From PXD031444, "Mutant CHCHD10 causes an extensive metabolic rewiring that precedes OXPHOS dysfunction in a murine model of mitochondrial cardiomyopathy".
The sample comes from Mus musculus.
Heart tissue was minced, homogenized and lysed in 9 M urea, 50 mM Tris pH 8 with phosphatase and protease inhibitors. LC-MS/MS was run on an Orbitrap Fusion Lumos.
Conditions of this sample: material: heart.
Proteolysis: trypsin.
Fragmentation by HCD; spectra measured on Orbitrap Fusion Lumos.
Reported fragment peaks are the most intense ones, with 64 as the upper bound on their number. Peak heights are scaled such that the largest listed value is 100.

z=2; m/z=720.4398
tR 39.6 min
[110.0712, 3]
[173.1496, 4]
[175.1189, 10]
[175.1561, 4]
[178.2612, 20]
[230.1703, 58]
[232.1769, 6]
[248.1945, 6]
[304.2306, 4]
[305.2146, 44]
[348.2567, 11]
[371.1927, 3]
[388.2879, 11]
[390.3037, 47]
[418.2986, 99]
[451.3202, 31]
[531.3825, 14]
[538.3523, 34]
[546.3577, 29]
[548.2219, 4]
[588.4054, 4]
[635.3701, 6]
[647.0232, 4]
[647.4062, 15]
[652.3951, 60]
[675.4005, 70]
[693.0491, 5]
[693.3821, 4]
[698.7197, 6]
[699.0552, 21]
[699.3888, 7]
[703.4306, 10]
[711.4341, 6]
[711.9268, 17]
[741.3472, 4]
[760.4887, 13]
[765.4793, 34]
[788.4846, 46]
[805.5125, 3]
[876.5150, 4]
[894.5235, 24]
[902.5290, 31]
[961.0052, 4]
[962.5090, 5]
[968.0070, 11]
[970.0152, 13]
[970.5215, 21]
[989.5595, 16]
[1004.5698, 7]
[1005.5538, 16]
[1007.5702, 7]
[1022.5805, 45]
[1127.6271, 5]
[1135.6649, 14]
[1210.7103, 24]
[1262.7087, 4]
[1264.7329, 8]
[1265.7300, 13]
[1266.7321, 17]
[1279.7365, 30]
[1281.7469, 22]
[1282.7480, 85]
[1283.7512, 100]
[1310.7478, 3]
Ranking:
* [+304.2071]-IQEINSK[+304.2071] [0.99]
Modified residues: a TMTpro tag on the N-terminus and a TMTpro tag on K7; Monoisotopic mass: 1438.8641 Da; Precursor error: +0.7 ppm; Explained intensity: 53%; Bonds covered: 6 of 6; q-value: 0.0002; Species: Mus musculus
Peaks accounted for:
[110.0712, 3] = none
[173.1496, 4] = none
[175.1189, 10] = none
[175.1561, 4] = none
[178.2612, 20] = none
[230.1703, 58] = none
[232.1769, 6] = none
[248.1945, 6] = none
[304.2306, 4] = none
[305.2146, 44] = cleaved tag
[348.2567, 11] = none
[371.1927, 3] = internal-QEI
[388.2879, 11] = none
[390.3037, 47] = a(1)
[418.2986, 99] = b(1)
[451.3202, 31] = y(1)
[531.3825, 14] = none
[538.3523, 34] = y(2)
[546.3577, 29] = b(2)
[548.2219, 4] = none
[588.4054, 4] = none
[635.3701, 6] = y(3)-NH3
[647.0232, 4] = none
[647.4062, 15] = a(3)
[652.3951, 60] = y(3)
[675.4005, 70] = b(3)
[693.0491, 5] = none
[693.3821, 4] = none
[698.7197, 6] = none
[699.0552, 21] = none
[699.3888, 7] = none
[703.4306, 10] = none
[711.4341, 6] = precursor-H2O(2+)
[711.9268, 17] = precursor-NH3(2+)
[741.3472, 4] = none
[760.4887, 13] = a(4)
[765.4793, 34] = y(4)
[788.4846, 46] = b(4)
[805.5125, 3] = none
[876.5150, 4] = y(5)-H2O
[894.5235, 24] = y(5)
[902.5290, 31] = b(5)
[961.0052, 4] = none
[962.5090, 5] = none
[968.0070, 11] = none
[970.0152, 13] = none
[970.5215, 21] = none
[989.5595, 16] = b(6)
[1004.5698, 7] = y(6)-H2O
[1005.5538, 16] = y(6)-NH3
[1007.5702, 7] = none
[1022.5805, 45] = y(6)
[1127.6271, 5] = none
[1135.6649, 14] = none
[1210.7103, 24] = none
[1262.7087, 4] = none
[1264.7329, 8] = none
[1265.7300, 13] = none
[1266.7321, 17] = none
[1279.7365, 30] = none
[1281.7469, 22] = none
[1282.7480, 85] = none
[1283.7512, 100] = none
[1310.7478, 3] = none